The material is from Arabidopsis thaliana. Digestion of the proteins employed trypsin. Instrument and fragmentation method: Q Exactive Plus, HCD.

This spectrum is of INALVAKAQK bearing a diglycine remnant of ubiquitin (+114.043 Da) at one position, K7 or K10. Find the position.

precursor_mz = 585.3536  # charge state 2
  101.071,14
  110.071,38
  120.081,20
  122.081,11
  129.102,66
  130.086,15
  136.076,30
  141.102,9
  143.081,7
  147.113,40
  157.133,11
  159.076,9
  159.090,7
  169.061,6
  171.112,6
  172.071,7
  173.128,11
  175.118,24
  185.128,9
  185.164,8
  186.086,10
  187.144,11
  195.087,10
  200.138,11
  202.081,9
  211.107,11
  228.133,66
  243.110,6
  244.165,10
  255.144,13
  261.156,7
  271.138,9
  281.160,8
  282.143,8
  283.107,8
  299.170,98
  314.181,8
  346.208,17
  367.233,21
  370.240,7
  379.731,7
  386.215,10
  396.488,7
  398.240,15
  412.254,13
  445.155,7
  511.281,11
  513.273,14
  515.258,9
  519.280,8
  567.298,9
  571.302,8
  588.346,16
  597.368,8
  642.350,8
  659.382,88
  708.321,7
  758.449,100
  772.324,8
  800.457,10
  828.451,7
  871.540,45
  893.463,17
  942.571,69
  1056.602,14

For y1 at 147.113 and y3 at 346.208, K7 gives a match and placement on K10 gives none. With the modification at K7, the peptide reads INALVAK[GG]AQK.

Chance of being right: 99%
Explained peaks: 147.113: y1 | 346.208: y3 | 588.346: y4 | 659.382: y5 | 758.449: y6 | 379.731: y6^2 | 871.540: y7 | 942.571: y8 | 1056.602: y9 | 228.133: b2 | 299.170: b3 | 412.254: b4 | 129.102: y1-H2O | 130.086: y1-NH3 | 642.350: y5-NH3 | 211.107: b2-NH3 | 281.160: b3-H2O | 282.143: b3-NH3 | 200.138: a2 | 157.133: internal AL-CO | 171.112: internal VA | 185.128: internal AL | 186.086: internal NA | 314.181: internal AK[GG] | 398.240: internal NALV | 101.071: imm(Q)